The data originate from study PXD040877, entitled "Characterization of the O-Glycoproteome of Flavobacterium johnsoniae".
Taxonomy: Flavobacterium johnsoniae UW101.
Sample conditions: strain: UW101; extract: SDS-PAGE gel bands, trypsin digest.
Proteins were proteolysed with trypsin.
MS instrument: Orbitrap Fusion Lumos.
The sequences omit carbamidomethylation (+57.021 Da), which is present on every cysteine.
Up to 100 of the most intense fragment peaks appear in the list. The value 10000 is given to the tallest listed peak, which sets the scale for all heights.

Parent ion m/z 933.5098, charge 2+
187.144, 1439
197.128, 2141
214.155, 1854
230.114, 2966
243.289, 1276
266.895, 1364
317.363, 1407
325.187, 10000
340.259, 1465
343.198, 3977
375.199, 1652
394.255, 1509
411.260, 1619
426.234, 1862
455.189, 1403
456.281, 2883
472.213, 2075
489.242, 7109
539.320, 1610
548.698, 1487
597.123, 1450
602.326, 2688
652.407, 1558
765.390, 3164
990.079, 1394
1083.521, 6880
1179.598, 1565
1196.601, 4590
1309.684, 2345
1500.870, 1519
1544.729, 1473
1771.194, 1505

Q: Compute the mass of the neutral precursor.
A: With 1.00728 as the proton mass, (m/z − 1.00728) × 2 = 1865.005 Da.

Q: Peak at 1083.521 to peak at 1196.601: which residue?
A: For a gap of 113.080, the match is leucine or isoleucine (L/I), with residue mass 113.084.

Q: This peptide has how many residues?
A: 16 residues.

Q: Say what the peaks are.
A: 375.199 [y(3) +NNK], 489.242 [y(4) +N], 602.326 [y(5) +I], 765.390 [y(6) +Y], 1083.521 [y(9) +GNF], 1196.601 [y(10) +I], 1309.684 [y(11) +L], 343.198 [b(3) +LTQ], 456.281 [b(4) +L], 472.213 [y(4)-NH3], 197.128 [b(2)-H2O], 325.187 [b(3)-H2O], 539.320 [b(5)-H2O], 652.407 [b(6)-H2O], 187.144 [a(2)], 230.114 [internal TQ]

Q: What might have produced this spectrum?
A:
1. LTQLTLIGNFYINNNK | 0.99

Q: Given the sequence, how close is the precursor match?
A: Computed m/z 933.5096, giving +0.2 ppm error.

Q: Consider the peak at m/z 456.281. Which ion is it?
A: m/z 456.281 is due to b(4), that is, the first 4 residues (LTQL), charge 1+.

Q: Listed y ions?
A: y3, y4, y5, y6, y9, y10 and y11.